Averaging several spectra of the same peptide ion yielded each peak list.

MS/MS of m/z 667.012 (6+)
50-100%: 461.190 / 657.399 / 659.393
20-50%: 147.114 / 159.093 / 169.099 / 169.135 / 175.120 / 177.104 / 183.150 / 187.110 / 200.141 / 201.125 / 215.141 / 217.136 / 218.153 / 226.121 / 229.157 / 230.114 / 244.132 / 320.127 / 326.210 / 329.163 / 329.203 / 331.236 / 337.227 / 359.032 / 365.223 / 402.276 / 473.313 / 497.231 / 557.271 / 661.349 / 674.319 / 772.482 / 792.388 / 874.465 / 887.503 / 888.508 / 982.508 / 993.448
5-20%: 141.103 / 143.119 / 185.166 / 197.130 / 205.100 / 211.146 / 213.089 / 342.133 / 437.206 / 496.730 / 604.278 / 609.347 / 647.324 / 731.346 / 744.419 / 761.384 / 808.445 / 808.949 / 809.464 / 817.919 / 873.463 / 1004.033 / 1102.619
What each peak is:
175.120: y1
982.508: y9
647.324: y12²⁺
761.384: y14²⁺
817.919: y15²⁺
874.465: y16²⁺
200.141: a3
Call: VGAAVGAGAGN(+0.98)EERVDALVAAGVDVLLIDSSHGHSEGVLQR
Certainty: 60%
Other contenders: n/a

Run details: The sample was taken from Escherichia coli. Fragmentation was done with HCD.